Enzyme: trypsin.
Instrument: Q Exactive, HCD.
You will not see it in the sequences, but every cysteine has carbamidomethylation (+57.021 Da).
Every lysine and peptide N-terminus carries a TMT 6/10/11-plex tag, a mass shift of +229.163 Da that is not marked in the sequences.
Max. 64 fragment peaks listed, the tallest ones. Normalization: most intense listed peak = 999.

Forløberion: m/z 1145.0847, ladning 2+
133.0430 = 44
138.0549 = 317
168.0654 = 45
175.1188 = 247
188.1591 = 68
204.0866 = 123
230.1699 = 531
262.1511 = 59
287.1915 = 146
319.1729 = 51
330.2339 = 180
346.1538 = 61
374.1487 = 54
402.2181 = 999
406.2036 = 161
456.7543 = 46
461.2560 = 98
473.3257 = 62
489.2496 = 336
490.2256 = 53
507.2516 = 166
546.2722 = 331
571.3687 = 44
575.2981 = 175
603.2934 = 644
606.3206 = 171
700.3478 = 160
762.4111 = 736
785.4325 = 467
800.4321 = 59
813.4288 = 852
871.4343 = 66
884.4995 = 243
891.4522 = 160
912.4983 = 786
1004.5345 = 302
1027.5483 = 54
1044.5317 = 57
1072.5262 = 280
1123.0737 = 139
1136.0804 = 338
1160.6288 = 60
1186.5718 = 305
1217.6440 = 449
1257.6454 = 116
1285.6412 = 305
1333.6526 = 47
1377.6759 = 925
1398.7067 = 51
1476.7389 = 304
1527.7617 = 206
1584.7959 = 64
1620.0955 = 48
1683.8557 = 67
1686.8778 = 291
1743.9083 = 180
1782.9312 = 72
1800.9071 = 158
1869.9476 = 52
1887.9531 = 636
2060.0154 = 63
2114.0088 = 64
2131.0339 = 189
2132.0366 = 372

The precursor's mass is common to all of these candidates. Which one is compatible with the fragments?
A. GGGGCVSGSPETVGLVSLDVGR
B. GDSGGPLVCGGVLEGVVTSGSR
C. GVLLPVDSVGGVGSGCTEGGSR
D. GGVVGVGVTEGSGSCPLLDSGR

Option: B; peptide: GDSGGPLVCGGVLEGVVTSGSR. In terms of matched b and y ions, the counts are 2 for A, 31 for B, 4 for C and 4 for D.

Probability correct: 99%
Ions assigned: 402.22 (b2); 1377.68 (y14); 813.43 (b7); 912.50 (b8); 762.41 (y8); 603.29 (b5); 1887.95 (y20); 230.17 (tag ion); 785.43 (a7); 1217.64 (y13); 1136.08 (p-H2O^2); 489.25 (b3); 546.27 (b4); 1186.57 (b11); 1285.64 (b12); 1476.74 (y15); 1004.53 (y10); 1686.88 (y17); 1072.53 (b9); 175.12 (y1); 884.50 (a8); 1527.76 (b14); 1743.91 (y18); 575.30 (a5); 606.32 (y6); 507.25 (y5); 406.20 (y4); 700.35 (b6); 891.45 (y9); 287.19 (b1); 1257.65 (a12); 461.26 (a3); 1782.93 (b17); 1683.86 (b16); 1584.80 (b15); 1160.63 (y12); 262.15 (y2); 1044.53 (a9); 374.15 (int. VCGG); 490.23 (y5-NH3); 1869.95 (y20-H2O); 319.17 (y3); 133.04 (Imm-C(cam))